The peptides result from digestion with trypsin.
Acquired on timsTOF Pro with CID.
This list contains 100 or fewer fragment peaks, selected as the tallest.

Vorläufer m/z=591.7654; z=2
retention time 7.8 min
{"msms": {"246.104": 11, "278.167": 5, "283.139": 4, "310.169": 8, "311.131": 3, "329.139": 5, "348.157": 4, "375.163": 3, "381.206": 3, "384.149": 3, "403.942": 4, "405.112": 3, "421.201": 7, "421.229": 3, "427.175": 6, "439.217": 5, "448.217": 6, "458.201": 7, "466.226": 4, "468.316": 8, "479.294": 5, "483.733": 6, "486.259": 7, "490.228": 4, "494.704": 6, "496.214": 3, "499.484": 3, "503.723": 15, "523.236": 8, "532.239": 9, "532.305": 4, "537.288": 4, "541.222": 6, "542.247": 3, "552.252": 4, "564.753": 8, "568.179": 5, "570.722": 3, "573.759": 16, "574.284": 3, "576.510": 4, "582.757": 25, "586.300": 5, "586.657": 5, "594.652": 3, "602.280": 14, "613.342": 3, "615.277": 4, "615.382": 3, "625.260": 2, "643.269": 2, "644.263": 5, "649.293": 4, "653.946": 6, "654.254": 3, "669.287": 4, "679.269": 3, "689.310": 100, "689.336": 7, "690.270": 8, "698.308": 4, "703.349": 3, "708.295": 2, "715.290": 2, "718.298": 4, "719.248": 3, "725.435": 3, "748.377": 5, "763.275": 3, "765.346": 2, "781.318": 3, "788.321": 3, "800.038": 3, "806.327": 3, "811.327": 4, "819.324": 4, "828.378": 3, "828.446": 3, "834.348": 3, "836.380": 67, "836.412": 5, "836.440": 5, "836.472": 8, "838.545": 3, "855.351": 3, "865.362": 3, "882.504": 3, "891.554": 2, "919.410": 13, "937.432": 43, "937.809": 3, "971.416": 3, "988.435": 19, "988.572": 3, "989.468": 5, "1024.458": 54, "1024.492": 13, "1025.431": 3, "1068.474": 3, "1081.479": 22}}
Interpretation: TGSTFSYEYK
Est. probability: 0.99
Modified residues: none
Elemental formula: C54H75N11O19
Monoisotopic mass: 1181.5241 Da
Cleavages seen: 7 of 9
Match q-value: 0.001
Assigned peaks:
* 689.31 = y5
* 836.38 = y6
* 1024.46 = y8
* 937.43 = y7
* 582.76 = precursor-H2O++
* 1081.48 = y9
* 503.72 = y8-H2O++
* 602.28 = y4
* 919.41 = y7-H2O
* 532.24 = y9-H2O++
* 439.22 = y3
* 855.35 = b8-H2O